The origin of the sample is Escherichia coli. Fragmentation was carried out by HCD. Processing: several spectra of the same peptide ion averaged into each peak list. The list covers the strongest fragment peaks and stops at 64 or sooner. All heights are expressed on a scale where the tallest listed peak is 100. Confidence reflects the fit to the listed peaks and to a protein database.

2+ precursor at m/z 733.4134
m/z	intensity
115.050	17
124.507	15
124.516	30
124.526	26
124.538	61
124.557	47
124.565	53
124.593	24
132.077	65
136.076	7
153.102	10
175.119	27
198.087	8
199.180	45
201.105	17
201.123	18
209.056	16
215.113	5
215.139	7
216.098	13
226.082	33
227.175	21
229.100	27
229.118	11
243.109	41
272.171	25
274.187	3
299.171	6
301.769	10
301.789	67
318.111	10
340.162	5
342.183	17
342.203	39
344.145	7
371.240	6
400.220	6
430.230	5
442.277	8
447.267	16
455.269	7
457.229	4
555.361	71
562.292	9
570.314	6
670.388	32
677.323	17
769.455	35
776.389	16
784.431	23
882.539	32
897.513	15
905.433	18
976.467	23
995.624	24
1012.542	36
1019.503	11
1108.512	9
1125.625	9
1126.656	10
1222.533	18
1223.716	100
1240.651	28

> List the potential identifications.
NQPMLLVDIAVPR, 0.99

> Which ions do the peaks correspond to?
1223.716 y11; 555.361 y5; 243.109 b2; 769.455 y7; 226.082 b2-NH3; 882.539 y8; 670.388 y6; 175.119 y1; 272.171 y2; 995.624 y9; 342.183 int PML; 1126.656 y10; 442.277 y4; 455.269 int PMLL; 371.240 y3; 215.113 a2; 340.162 b3

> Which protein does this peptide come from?
Glutamyl-tRNA reductase (hemA, P0A6X1), residues 271 to 283.

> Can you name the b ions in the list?
b2 and b3.

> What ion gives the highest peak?
The ion observed at m/z 1223.716 is y11. It represents the last 11 residues (PMLLVDIAVPR), charge 1+.